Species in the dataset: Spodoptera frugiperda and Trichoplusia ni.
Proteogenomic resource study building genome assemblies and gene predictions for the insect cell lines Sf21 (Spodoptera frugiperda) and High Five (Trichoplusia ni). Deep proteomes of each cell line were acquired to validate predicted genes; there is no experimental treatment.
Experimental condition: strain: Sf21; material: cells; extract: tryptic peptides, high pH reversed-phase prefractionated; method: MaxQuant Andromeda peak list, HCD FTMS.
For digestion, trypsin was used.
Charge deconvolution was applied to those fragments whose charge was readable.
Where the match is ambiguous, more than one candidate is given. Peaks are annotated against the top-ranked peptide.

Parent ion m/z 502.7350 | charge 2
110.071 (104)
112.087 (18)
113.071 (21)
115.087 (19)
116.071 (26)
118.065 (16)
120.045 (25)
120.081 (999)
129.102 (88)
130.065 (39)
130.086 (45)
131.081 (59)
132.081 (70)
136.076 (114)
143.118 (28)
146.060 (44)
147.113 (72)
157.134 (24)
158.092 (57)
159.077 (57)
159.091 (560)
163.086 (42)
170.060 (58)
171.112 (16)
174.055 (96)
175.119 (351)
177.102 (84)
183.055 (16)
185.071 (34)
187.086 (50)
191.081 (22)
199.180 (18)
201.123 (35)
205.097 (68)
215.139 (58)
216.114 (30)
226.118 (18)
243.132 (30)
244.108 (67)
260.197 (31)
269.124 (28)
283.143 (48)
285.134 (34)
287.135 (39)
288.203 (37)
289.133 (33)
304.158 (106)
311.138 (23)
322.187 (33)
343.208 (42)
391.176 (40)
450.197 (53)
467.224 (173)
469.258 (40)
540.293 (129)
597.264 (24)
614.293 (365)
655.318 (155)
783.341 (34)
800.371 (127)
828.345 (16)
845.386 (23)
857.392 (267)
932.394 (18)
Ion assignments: 175.119: y1 +R; 304.158: y2 +E; 467.224: y3 +Y; 614.293: y4 +F; 800.371: y5 +W; 857.392: y6 +G; 205.097: b2 +FG; 391.176: b3 +W; 158.092: y1-NH3; 287.135: y2-NH3; 450.197: y3-NH3; 597.264: y4-NH3; 783.341: y5-NH3; 187.086: b2-H2O; 177.102: a2; 216.114: GW-CO internal; 244.108: GW internal; 283.143: FY-CO internal; 311.138: FY internal; 112.087: Imm-R-NH3; 120.081: Imm-F; 136.076: Imm-Y; 159.091: Imm-W
ID: FGWFYER
Conf.: near certain
Molecular formula: C51H61N11O11 | Intensity explained: 67% | Backbone bonds with an ion: 6 of 6 | Order not fixed by the main ion series: none